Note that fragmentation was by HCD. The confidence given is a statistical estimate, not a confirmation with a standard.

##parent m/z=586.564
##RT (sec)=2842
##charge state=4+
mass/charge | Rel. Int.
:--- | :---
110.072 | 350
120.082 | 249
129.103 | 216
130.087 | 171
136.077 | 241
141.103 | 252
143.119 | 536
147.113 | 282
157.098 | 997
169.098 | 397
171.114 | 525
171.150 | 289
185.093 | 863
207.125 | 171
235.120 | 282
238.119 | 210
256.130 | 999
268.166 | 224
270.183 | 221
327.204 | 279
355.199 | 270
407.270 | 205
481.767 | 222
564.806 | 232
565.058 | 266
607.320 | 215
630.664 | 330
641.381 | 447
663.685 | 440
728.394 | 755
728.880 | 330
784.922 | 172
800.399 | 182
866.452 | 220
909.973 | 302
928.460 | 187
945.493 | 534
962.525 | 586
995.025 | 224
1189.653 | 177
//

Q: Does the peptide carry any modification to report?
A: No modification to report.

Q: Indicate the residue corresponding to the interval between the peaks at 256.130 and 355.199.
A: They sit 99.069 apart, and that matches valine (V) (residue mass 99.068).

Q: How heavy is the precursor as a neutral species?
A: Neutral mass = 4 × (m/z − 1.00728) = 2342.227 Da.

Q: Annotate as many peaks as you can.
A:
b3	256.130
a2	157.098
b2	185.093
y8	962.525
AV-CO internal	143.119
y16²⁺	945.493
AV internal	171.114
y5	641.381
y17³⁺	663.685
PA internal	169.098
immonium H	110.072
y16³⁺	630.664
y15²⁺	909.973
PH internal	235.120
y1	147.113
a4	327.204
b4	355.199
y20⁴⁺+i	565.058
PA-CO internal	141.103
immonium F	120.082
immonium Y	136.077
y20⁴⁺	564.806
PAV internal	268.166
y17²⁺	995.025
y8²⁺	481.767
AVV internal	270.183
y14²⁺	866.452
y1-H2O	129.103
b3-H2O	238.119
y3	407.270
y10	1189.653
y13²⁺	784.922
PH-CO internal	207.125
y1-NH3	130.087

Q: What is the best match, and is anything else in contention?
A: SPAVVASYLHEVQPHSPHFLK [very strong]